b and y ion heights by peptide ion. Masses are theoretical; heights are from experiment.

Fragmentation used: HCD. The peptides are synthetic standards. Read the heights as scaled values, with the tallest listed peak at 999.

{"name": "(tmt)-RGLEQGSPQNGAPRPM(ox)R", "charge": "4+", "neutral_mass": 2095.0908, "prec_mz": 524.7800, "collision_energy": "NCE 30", "masses": [479.269, 343.213, 570.291, 591.825, 592.322, 642.317, 677.357, 175.119, 641.334, 712.876], "heights": [999, 666, 666, 666, 666, 666, 666, 333, 333, 333], "annotation": ["b7²⁺", "b4²⁺", "y10²⁺", "b9²⁺", "b15³⁺", "y12²⁺", "b11²⁺", "y1", "b16³⁺", "b12²⁺"]}

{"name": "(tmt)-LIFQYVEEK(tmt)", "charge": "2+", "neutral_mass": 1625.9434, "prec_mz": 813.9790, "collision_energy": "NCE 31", "masses": [343.254, 456.338, 1171.620, 731.465, 896.493, 1284.704, 634.361, 376.276, 603.407, 733.429, 505.318, 894.529, 1024.551, 1122.640, 993.597, 1251.682], "heights": [999, 959, 789, 539, 539, 539, 450, 420, 420, 410, 400, 340, 340, 250, 230, 220], "annotation": ["b1", "b2", "y7", "b4", "y5", "y8", "y3", "y1", "b3", "y4", "y2", "b5", "y6", "b7", "b6", "b8"]}

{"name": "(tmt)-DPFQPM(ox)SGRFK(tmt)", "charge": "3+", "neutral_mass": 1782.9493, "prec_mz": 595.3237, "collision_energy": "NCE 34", "masses": [345.197, 589.318, 720.387, 717.377, 523.344, 376.276, 814.430, 368.737, 442.250, 412.253, 534.297, 631.313, 1067.587, 340.226, 598.326, 823.499], "heights": [999, 412, 381, 330, 196, 185, 185, 165, 124, 103, 82, 31, 31, 21, 21, 10], "annotation": ["b1", "b3", "y10²⁺", "b4", "y2", "y1", "b5", "y4²⁺", "b2", "y5²⁺", "y7²⁺", "b9²⁺", "y7", "y3²⁺", "y8²⁺", "y5"]}

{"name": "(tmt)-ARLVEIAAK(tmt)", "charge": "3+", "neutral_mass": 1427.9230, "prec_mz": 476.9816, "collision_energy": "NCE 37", "masses": [518.350, 399.755, 447.313, 376.276, 631.434, 491.816, 229.158, 456.297, 798.503, 760.477, 527.335, 982.625, 335.234, 911.588, 457.308, 859.545, 1053.662, 285.700, 301.207, 669.461, 972.629], "heights": [999, 909, 789, 589, 350, 300, 260, 210, 200, 150, 130, 120, 110, 90, 70, 70, 70, 60, 50, 40, 30], "annotation": ["y3", "b5²⁺", "y2", "y1", "y4", "b7²⁺", "b2²⁺", "b6²⁺", "b5", "y5", "b8²⁺", "b7", "b4²⁺", "b6", "b2", "y6", "b8", "b3²⁺", "b1", "b4", "y7"]}